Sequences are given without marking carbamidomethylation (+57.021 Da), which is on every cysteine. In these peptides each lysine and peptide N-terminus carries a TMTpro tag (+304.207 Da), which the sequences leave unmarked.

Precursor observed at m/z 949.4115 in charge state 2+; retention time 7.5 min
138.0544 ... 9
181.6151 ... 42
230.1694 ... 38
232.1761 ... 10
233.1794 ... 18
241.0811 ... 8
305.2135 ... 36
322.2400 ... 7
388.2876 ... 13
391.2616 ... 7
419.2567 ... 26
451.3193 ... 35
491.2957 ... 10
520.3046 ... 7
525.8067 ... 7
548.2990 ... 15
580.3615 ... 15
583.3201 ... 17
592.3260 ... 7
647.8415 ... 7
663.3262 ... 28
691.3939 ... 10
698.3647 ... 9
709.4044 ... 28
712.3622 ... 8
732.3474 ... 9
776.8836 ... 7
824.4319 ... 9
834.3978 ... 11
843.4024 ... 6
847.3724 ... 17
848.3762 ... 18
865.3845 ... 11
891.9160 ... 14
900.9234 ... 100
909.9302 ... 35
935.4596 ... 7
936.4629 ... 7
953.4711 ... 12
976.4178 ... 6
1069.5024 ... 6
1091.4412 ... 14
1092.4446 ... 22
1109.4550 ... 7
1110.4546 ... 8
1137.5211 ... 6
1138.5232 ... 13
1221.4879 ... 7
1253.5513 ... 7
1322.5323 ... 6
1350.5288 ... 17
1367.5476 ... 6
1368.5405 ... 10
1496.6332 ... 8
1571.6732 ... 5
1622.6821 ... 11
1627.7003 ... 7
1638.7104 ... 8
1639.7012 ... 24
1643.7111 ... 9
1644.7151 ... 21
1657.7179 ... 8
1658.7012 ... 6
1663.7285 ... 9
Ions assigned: 451.3193 = y1, 580.3615 = y2, 709.4044 = y3, 824.4319 = y4, 953.4711 = y5, 1350.5288 = y8, 419.2567 = b1, 548.2990 = b2, 663.3262 = b3, 691.3939 = y3-H2O, 935.4596 = y5-H2O, 1137.5211 = y7-H3PO4, 732.3474 = b4-H3PO4, 847.3724 = b5-H3PO4, 976.4178 = b6-H3PO4, 1091.4412 = b7-H3PO4, 391.2616 = a1, 520.3046 = a2, 305.2135 = whole tag, 848.3762 = b5-H3PO4 isotope, 936.4629 = y5-H2O isotope
Call: NEDS[+79.9663]DEDEEK
ID confidence: almost certain
Modifications: phosphorylation on S4
Molecular formula: C61[13C]14H119N14[15N]4O36P
Error: -2.0 ppm
Cleavages seen: 8 of 9
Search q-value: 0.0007
Neutral mass: 1896.808 Da
Termini: one end was not made by the enzyme

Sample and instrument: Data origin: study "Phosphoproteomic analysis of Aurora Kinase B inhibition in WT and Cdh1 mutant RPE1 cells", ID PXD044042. Sample organism: Homo sapiens. Recorded for this sample: strain: RPE1; material: cells; tmt mix: wild type and Cdh1 mutant, barasertib and untreated. Enzyme: trypsin. Acquired on Orbitrap Eclipse with HCD.